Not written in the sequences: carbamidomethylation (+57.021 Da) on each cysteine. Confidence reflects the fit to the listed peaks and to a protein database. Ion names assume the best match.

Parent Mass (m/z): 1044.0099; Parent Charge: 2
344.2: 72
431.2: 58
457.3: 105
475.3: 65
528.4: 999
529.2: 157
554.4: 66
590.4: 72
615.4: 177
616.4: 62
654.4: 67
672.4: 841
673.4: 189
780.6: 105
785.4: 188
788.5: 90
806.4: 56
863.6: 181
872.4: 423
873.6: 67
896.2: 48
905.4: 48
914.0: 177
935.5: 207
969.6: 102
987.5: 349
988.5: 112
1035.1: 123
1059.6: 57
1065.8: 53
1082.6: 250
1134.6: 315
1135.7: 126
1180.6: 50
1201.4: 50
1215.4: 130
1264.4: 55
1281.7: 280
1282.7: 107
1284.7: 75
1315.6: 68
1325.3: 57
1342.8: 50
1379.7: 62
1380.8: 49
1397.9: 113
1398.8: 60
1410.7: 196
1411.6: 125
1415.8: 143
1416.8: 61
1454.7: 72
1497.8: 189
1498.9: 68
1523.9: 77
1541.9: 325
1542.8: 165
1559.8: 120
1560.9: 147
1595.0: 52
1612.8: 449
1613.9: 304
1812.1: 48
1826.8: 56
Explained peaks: 431.2 [y5], 528.4 [y6], 615.4 [y7], 672.4 [y8], 785.4 [y9], 872.4 [y10], 987.5 [y11], 1134.6 [y12], 1281.7 [y13], 1410.7 [y14], 1497.8 [y15], 1612.8 [y16], 863.6 [y17²⁺], 1826.8 [y18], 914.0 [y18²⁺], 475.3 [b4], 590.4 [b5], 806.4 [b7], 1415.8 [b12], 1559.8 [b14], 654.4 [y8-H2O], 969.6 [y11-H2O], 344.2 [b3-H2O], 457.3 [b4-H2O], 788.5 [b7-H2O], 935.5 [b8-H2O], 1082.6 [b9-H2O], 1284.7 [b11-H2O], 1397.9 [b12-H2O], 1454.7 [b13-H2O], 1541.9 [b14-H2O], 1035.1 [precursor-H2O²⁺], 529.2 [y6 13C], 616.4 [y7 13C], 673.4 [y8 13C], 873.6 [y10 13C], 988.5 [y11 13C], 1135.7 [y12 13C], 1282.7 [y13 13C], 1411.6 [y14 13C], 1416.8 [b12 13C], 1498.9 [y15 13C], 1613.9 [y16 13C]
Proposed sequence: FLTIN(deam)SEFFDSLGSPGGAAR
Conf.: 99%
Molecular formula: C94H139N23O31
Calculated mass: 2086.0007 Da
Cleavages seen: 14 of 19
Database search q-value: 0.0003
Protein match: Ferredoxin (H641_07597, U1GBT8)

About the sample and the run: Sample: Cutibacterium granulosum DSM 20700. Proteins were subjected to digestion with trypsin. Acquisition details: instrument Orbitrap Fusion Lumos, fragmentation CID. MS2 resolution: low (0.5 m/z tolerance).